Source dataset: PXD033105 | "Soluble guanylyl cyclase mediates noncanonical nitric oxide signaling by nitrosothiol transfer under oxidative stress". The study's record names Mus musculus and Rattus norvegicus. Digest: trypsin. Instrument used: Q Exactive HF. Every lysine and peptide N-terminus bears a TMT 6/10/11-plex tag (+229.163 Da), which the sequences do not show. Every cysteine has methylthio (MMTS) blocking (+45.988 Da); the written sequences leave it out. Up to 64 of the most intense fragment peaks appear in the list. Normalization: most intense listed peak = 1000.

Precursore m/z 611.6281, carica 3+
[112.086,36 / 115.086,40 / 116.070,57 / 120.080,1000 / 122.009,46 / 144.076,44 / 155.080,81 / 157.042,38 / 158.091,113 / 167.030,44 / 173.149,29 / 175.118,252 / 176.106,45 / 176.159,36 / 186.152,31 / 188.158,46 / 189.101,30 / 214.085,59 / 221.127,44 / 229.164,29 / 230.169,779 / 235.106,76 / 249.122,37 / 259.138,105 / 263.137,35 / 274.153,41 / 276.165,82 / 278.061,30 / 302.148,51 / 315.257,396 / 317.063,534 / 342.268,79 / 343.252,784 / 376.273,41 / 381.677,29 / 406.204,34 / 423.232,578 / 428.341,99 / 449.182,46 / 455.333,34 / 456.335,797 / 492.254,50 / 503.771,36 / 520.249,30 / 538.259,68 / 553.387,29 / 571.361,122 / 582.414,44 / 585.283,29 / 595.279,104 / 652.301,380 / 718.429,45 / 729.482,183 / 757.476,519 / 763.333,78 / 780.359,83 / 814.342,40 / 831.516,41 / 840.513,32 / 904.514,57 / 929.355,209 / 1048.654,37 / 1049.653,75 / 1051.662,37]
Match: IIPGFM(ox)CQGGDFTR - confident
Mods: oxidation on M6; Monoisotopic mass: 1831.8622 Da; Precursor mass error: +0.1 ppm; Explained intensity: 78%; Cleavages seen: 12 of 13; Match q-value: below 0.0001; Precursor neutral mass: 1831.862 Da; Order not fixed by the main ion series: G4-F5
Explained peaks:
120.080: imm. F
456.335: b2
343.252: b1
230.169: tag ion
423.232: y3
757.476: b5
315.257: a1
652.301: y6
175.118: y1
929.355: y8
729.482: a5
158.091: y1-NH3
259.138: y2-NH3
595.279: y5
428.341: a2
780.359: y7
276.165: y2
155.080: internal-PG
763.333: y7-NH3
538.259: y4
904.514: b6
302.148: internal-PGF
449.182: internal-PGFM(ox)
221.127: internal-FT-CO
249.122: internal-FT
112.086: imm. R-NH3
406.204: y3-NH3
840.513: b6-CH4SO
520.249: y4-H2O
278.061: internal-CQ
381.677: y7-H2O²⁺
553.387: b3